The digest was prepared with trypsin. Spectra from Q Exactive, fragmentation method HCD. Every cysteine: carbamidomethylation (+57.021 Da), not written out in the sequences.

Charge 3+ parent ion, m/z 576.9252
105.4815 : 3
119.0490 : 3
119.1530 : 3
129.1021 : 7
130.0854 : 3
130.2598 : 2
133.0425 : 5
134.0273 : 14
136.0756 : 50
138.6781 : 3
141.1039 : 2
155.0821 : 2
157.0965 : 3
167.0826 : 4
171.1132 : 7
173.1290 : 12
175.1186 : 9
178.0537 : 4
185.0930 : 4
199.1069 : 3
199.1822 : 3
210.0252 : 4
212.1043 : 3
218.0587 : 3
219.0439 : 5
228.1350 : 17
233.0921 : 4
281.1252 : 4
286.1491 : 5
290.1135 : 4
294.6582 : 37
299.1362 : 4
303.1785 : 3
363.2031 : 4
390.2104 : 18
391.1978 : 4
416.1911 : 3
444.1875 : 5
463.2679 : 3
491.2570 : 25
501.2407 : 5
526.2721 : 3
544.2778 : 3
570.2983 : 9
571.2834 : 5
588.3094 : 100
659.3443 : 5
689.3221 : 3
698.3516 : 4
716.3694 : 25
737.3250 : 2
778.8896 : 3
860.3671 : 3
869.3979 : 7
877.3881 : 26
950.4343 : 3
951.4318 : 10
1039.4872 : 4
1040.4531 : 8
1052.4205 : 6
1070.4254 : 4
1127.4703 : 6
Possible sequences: none found